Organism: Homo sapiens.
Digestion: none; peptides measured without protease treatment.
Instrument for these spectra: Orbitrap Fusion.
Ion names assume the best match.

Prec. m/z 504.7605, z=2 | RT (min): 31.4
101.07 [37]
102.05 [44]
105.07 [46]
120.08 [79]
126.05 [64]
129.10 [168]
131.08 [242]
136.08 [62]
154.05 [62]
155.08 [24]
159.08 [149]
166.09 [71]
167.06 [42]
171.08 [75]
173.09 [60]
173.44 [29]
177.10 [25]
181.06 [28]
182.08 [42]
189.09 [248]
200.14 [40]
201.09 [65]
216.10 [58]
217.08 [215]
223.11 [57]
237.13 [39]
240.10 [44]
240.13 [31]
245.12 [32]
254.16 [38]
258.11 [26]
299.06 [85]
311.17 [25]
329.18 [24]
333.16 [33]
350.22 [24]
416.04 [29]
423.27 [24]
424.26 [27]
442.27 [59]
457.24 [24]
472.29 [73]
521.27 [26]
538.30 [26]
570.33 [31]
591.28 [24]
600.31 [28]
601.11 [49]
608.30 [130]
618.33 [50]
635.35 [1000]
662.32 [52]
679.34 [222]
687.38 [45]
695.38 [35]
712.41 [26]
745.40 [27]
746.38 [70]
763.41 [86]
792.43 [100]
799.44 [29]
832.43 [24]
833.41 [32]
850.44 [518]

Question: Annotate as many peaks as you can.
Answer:
imm(Q) 101.07
a2 131.08
imm(Y) 136.08
b2 159.08
y1 182.08
int. SQ 216.10
int. PR 254.16
y4-NH3 521.27
y4 538.30
y5-NH3 618.33
y5 635.35
y6-H2O 745.40
y6-NH3 746.38
y6 763.41
y7-H2O 832.43
y7-NH3 833.41
y7 850.44

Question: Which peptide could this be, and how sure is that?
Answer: SASQPRLSY (99%)

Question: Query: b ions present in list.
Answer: b2.

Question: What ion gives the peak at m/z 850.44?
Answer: m/z 850.44 = y7; the last 7 residues (SQPRLSY), charge 1+.

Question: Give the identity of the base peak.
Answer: m/z 635.35 corresponds to y5, i.e. the last 5 residues (PRLSY), charge 1+.

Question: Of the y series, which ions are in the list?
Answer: y1, y4, y5, y6 and y7.